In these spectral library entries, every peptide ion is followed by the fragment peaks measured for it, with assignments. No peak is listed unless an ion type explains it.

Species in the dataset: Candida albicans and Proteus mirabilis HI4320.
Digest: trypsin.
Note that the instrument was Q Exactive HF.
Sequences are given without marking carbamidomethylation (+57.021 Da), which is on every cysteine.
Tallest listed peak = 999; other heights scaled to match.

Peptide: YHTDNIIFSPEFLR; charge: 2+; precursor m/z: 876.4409
120.081/29 immonium F;136.076/57 immonium Y
158.092/20 y1-NH3;175.119/160 y1
227.103/47 internal-PE;233.163/21 internal-IF-CO
239.114/105 internal-HT;261.159/19 internal-IF
271.176/24 y2-NH3;273.134/235 a2
288.203/23 y2;301.129/999 b2
314.134/20 internal-SPE;331.125/47 internal-TDN
343.160/18 internal-DNI;354.141/37 internal-HTD
374.171/53 internal-PEF;402.176/84 b3
418.244/36 y3-NH3;435.272/110 y3
444.207/44 internal-TDNI;468.182/31 internal-HTDN
487.255/19 internal-PEFL;499.194/20 b4-H2O
517.203/41 b4;613.235/23 b5-H2O
614.221/57 b5-NH3;631.245/60 b5
644.340/70 y5-NH3;661.368/117 y5
716.338/35 a6;726.326/25 b6-H2O
727.312/23 b6-NH3;731.374/32 y6-NH3
744.329/56 b6;748.399/131 y6
878.445/24 y7-NH3;895.467/223 y7
1008.550/272 y8;1121.632/70 y9
1218.654/18 y10-NH3;1235.675/121 y10
1350.708/103 y11;1433.748/42 y12-H2O
1451.753/218 y12
Certainty: high

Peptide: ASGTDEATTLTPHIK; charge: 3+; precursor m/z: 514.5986
129.102/246 y1-H2O;130.086/185 y1-NH3
131.081/405 a2;141.066/269 b2-H2O
147.112/213 y1;159.076/279 b2
198.087/81 b3-H2O;260.197/245 y2
316.113/124 internal-DEA;336.166/113 internal-TPH
348.203/206 internal-PHI;397.255/425 y3
449.250/96 internal-LTPH;494.307/999 y4
543.202/84 b6-H2O;577.345/109 y5-H2O
595.356/235 y5;708.438/157 y6
809.487/209 y7;910.533/166 y8
Certainty: high